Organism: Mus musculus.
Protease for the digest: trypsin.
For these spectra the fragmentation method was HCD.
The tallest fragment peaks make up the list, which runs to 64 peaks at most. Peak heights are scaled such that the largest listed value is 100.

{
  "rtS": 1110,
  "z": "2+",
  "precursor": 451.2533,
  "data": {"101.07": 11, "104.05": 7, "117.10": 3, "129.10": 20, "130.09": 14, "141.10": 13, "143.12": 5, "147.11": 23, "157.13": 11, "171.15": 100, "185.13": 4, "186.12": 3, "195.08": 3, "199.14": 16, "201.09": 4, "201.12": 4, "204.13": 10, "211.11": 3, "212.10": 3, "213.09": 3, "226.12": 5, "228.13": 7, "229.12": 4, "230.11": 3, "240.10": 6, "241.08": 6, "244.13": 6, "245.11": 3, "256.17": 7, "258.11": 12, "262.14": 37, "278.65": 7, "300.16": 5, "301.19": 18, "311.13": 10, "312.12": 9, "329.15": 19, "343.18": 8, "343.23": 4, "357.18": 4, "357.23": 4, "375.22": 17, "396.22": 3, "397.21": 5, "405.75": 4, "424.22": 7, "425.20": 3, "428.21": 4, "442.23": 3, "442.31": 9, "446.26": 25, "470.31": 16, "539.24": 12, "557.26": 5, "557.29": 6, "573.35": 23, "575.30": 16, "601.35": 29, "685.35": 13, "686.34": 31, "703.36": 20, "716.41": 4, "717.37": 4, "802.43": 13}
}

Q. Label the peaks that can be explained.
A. immonium Q = 101.07; y1-H2O = 129.10; y1-NH3 = 130.09; y1 = 147.11; internal-AL-CO = 157.13; a2 = 171.15; internal-AL = 185.13; b2 = 199.14; internal-EA = 201.09; internal-LD-CO = 201.12; internal-VQ = 228.13; internal-LD = 229.12; internal-QE-CO = 230.11; internal-QE-H2O = 240.10; y2-H2O = 244.13; y2-NH3 = 245.11; internal-QE = 258.11; y2 = 262.14; internal-ALD = 300.16; internal-QEA-H2O = 311.13; internal-QEA = 329.15; y6-H2O++ = 343.18; internal-VQE = 357.18; y3 = 375.22; internal-VQEA = 428.21; internal-QEAL = 442.23; y4 = 446.26; y5-H2O = 557.29; y5 = 575.30; y6-H2O = 685.35; y6-NH3 = 686.34; y6 = 703.36; y7 = 802.43

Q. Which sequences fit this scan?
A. VVQEALDK - 0.99